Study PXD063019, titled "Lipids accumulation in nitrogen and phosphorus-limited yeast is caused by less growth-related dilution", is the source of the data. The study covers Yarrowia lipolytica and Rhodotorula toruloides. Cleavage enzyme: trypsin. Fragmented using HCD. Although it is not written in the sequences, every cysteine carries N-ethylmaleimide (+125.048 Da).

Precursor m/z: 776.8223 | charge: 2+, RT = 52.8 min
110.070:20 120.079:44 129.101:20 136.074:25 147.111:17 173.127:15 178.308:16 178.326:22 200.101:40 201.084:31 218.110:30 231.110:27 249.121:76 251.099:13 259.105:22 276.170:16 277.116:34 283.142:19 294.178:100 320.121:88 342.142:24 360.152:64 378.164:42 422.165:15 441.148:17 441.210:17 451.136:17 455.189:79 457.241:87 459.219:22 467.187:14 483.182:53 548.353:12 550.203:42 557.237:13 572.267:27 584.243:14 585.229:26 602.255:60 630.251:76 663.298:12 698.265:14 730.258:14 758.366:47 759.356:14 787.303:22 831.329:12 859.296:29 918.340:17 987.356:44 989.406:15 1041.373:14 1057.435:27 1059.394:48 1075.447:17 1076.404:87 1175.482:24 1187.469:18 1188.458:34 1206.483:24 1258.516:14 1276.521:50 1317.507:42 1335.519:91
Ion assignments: 218.110: y2; 787.303: y7; 918.340: y8; 1076.404: y10; 1175.482: y11; 1276.521: y12; 277.116: b2; 378.164: b3; 1075.447: b10; 1206.483: b11; 1335.519: b12; 200.101: y2-18; 201.084: y2-17; 1059.394: y10-17; 1258.516: y12-18; 630.251: y12-17(2+); 259.105: b2-18; 360.152: b3-18; 459.219: b4-18; 1057.435: b10-18; 1188.458: b11-18; 1317.507: b12-18; 249.121: a2; 110.070: H immonium; 120.079: F immonium
First choice: EFTVSAMHGDMEQA
Est. probability: 0.99
Modified residues: none; Molecular formula: C64H97N17O24S2; Theoretical neutral mass: 1551.6334 Da; Precursor mass error: -2.1 ppm; Bond coverage: 8 of 13; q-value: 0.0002; Neutral mass: 1551.630 Da; Cleavage: one end was not made by the enzyme